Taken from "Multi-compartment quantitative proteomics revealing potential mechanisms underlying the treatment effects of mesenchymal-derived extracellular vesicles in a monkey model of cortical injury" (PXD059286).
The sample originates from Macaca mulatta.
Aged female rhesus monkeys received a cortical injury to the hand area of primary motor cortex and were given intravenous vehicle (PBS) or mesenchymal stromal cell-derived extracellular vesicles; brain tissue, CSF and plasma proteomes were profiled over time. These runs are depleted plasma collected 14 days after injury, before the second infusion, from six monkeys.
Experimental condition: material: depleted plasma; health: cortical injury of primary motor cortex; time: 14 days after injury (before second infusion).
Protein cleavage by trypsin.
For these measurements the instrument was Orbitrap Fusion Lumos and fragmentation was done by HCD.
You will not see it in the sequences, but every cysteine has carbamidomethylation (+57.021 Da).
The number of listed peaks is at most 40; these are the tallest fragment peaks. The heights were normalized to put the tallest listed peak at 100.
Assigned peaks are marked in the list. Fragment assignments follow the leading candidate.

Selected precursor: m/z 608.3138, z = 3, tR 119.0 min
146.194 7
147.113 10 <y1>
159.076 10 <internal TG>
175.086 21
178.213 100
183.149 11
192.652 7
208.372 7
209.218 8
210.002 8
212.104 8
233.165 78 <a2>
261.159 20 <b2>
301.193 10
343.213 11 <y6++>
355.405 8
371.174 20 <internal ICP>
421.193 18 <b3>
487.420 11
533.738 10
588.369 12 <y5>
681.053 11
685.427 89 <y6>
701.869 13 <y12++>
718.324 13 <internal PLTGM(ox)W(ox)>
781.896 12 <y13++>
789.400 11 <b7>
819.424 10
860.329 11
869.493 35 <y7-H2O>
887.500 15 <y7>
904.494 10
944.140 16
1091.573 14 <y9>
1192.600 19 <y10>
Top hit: FICPLTGM(ox)W(ox)PINTLK
Confidence: fairly confident, 90%
Formula: C84H131N19O22S2; Calculated monoisotopic mass: 1821.9157 Da; Backbone bonds with an ion: 9 of 14; Observed mass: 1821.920 Da; Order not fixed by the main ion series: F1-I2, P4-L5, I11-L14